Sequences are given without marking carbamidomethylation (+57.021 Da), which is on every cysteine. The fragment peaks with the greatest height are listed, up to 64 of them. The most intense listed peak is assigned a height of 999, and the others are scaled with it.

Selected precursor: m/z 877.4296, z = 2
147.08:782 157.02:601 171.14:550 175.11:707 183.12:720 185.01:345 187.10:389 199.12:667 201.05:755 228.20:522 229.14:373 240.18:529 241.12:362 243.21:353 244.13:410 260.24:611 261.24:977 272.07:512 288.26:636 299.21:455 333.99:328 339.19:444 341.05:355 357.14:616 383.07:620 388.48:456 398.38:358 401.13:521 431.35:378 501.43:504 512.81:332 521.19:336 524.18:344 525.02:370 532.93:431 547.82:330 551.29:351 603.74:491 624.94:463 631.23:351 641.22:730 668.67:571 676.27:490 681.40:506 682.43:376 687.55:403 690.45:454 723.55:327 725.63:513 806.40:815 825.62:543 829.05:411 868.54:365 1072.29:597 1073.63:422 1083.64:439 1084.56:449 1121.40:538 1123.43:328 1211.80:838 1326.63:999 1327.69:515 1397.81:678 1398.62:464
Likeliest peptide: VGAEADQNYQNYILR (almost certain, 99%)
Molecular formula: C76H116N22O26 | Calculated mass: 1752.8431 Da | Precursor error: +0.9 ppm | Share of listed intensity explained: 28% | Bonds covered: 10 of 14 | Protein: FH1/FH2 domain-containing protein 3 (FHOD3, Q2V2M9) | Taxon: Homo sapiens | Measured neutral mass: 1752.845 Da | Order not fixed by the main ion series: V1-G2, N8-Y9, Q10-Y12
Interpreted peaks:
1326.63	y10
1211.80	y9
806.40	y6
175.11	y1
1397.81	y11
288.26	y2
357.14	b4
157.02	b2
228.20	b3
401.13	y3
1327.69	y10 isotope
1398.62	y11 isotope
339.19	b4-H2O
1083.64	y8
868.54	p-H2O^2

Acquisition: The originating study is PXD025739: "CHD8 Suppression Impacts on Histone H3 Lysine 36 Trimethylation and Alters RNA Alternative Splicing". Organism of origin: Homo sapiens. Sample details: strain: iPSC-derived neural progenitor line GM8330-8; material: nuclear fraction; treatment: CHD8 immunoprecipitation (antibody NB100-60418, C-terminal); extract: co-immunoprecipitate, in-gel trypsin digest. The protein sample was treated with trypsin for digestion. Spectra from Orbitrap Fusion, fragmentation method HCD. Fragment m/z values are accurate only to about 0.5.